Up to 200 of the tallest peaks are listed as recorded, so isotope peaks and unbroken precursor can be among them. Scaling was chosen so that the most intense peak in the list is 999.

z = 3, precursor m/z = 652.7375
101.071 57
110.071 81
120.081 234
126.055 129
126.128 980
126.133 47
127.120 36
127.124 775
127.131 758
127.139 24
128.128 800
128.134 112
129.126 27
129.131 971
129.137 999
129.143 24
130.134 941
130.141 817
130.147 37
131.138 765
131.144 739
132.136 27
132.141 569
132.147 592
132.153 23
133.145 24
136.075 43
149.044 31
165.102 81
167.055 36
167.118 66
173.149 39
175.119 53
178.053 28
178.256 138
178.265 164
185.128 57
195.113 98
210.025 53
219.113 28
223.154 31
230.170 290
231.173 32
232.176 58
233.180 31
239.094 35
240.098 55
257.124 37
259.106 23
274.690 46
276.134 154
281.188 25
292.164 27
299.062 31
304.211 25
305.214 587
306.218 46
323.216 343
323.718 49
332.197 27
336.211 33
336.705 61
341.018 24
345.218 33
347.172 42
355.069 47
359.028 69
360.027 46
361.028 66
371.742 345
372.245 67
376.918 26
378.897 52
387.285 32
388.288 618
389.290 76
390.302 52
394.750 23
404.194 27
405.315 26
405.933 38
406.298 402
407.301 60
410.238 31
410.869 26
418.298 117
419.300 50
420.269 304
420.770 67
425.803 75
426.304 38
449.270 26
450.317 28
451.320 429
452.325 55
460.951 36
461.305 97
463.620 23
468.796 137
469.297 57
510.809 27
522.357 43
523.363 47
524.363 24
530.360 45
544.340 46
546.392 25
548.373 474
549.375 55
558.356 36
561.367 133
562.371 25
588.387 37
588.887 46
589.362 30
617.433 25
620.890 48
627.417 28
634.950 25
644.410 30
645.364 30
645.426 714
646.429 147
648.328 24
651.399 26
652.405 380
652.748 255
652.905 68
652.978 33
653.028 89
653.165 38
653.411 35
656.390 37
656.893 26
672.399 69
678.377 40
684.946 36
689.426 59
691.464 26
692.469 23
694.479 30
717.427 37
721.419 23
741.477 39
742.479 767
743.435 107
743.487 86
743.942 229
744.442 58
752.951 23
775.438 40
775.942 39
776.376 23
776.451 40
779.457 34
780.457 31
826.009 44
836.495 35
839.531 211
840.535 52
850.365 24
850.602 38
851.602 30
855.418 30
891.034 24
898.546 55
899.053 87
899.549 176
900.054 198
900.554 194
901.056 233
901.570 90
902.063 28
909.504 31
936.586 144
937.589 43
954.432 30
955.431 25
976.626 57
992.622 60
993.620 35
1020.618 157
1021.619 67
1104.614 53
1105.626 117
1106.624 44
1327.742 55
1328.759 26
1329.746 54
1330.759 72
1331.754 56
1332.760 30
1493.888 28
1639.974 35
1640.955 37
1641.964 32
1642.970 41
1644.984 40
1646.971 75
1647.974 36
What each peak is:
- 451.320: y1
- 548.373: y2
- 274.690: y2^2
- 645.426: y3
- 323.216: y3^2
- 742.479: y4
- 371.742: y4^2
- 839.531: y5
- 420.269: y5^2
- 936.586: y6
- 468.796: y6^2
- 684.946: y7^2
- 185.128: b2
- 332.197: b3
- 1020.618: b6
- 510.809: b6^2
- 656.390: b9^2
- 530.360: y2-H2O
- 627.417: y3-H2O
- 167.118: b2-H2O
- 992.622: a6
- 195.113: internal PP
- 219.113: internal AF
- 257.124: internal QQ
- 276.134: internal FQ
- 292.164: internal PPP
- 347.172: internal AFQ
- 404.194: internal FQQ
- 561.367: internal QK(+304.21)
- 689.426: internal QQK(+304.21)
- 836.495: internal FQQK(+304.21)
- 101.071: immonium Q
- 120.081: immonium F
- 305.214: tag ion
- 126.128: reporter ion
- 126.133: reporter ion
- 127.120: reporter ion
- 127.124: reporter ion
- 127.131: reporter ion
- 127.139: reporter ion
- 128.128: reporter ion
- 128.134: reporter ion
- 129.126: reporter ion
- 129.131: reporter ion
- 129.137: reporter ion
- 129.143: reporter ion
- 130.134: reporter ion
- 130.141: reporter ion
- 130.147: reporter ion
- 131.138: reporter ion
- 131.144: reporter ion
- 132.136: reporter ion
- 132.141: reporter ion
- 132.147: reporter ion
- 132.153: reporter ion
- 133.145: reporter ion
- 306.218: tag ion isotope
- 323.718: y3^2 isotope
- 372.245: y4^2 isotope
- 420.770: y5^2 isotope
- 452.325: y1 isotope
- 469.297: y6^2 isotope
- 549.375: y2 isotope
- 562.371: internal QK(+304.21) isotope
- 646.429: y3 isotope
- 656.893: b9^2 isotope
- 743.487: y4 isotope
- 840.535: y5 isotope
- 937.589: y6 isotope
- 993.620: a6 isotope
- 1021.619: b6 isotope
Best hit: LAFQQK(+304.21)PPPPPK(+304.21) [near certain]
Modifications: a TMTpro tag on K6 and a TMTpro tag on K12; Chemical formula: C81[13C]14H152N18[15N]4O21; Theoretical neutral mass: 1955.1853 Da; Backbone bonds with an ion: 9 of 11; Protein match: ATP-dependent clpX-like chaperone, mitochondrial (Clpx, Q9JHS4); Protein positions: 160-171; Observed mass: 1955.191 Da; Stretches of unproven order: L1-A2

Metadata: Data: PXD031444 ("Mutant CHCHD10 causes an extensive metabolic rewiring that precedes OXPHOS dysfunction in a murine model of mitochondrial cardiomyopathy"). Species of origin: Mus musculus. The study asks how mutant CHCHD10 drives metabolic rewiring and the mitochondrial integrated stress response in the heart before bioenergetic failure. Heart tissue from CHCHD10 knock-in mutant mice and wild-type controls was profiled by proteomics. Sample conditions: material: heart. Protease used: trypsin. Tandem mass spectra were obtained on Orbitrap Fusion Lumos by means of HCD fragmentation.